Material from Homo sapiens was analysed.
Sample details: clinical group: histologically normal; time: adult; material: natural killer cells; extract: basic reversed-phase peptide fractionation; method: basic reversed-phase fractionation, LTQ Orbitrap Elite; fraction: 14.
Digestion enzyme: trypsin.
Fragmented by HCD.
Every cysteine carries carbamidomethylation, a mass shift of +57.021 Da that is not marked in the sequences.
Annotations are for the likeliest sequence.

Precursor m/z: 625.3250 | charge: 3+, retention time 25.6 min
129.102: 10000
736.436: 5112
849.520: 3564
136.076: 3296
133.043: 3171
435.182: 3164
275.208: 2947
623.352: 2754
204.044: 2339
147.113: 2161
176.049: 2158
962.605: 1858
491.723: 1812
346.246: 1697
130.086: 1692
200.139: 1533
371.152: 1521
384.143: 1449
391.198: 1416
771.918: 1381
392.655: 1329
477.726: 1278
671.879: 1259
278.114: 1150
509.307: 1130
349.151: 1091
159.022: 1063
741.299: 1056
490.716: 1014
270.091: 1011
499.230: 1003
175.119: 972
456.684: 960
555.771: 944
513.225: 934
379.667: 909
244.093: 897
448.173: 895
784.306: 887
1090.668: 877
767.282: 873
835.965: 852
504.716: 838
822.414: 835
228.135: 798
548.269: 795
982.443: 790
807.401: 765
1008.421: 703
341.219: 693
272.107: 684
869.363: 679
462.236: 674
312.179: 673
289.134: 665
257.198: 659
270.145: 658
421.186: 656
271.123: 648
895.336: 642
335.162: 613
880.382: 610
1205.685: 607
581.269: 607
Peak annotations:
y(1) +K	147.113
y(2) +K	275.208
y(3) +A	346.246
y(4) +Y	509.307
y(5) +N	623.352
y(5)++	312.179
y(6) +L	736.436
y(7) +L	849.520
y(8) +L	962.605
y(9) +Q	1090.668
y(10) +D	1205.685
y(11)++ +H	671.879
y(13)++ +AE	771.918
y(14)++ +K	835.965
b(1) +(carb)-C	204.044
b(6)	784.306
b(6)++	392.655
b(7)++ +Q	456.684
b(8)++ +L	513.225
y(1)-H2O	129.102
y(1)-NH3	130.086
y(2)-H2O	257.198
b(6)-NH3	767.282
b(6)-NH3++	384.143
b(7)-NH3	895.336
b(7)-NH3++	448.173
b(8)-NH3	1008.421
b(8)-NH3++	504.716
a(1)	176.049
int KA	200.139
int LN	228.135
int DQ	244.093
int NY	278.114
int LLN	341.219
int NYA	349.151
int LNY	391.198
int LNYA	462.236
imm. C(cam)	133.043
imm. Y	136.076
ID: (carb)-CKAEHDQLLLNYAKK
Confidence: confident
Other candidates: nothing close
Molecular formula: C81H132N24O25S
Precursor error: +0.8 ppm
Intensity explained: 73%
Backbone bonds with an ion: 13 of 14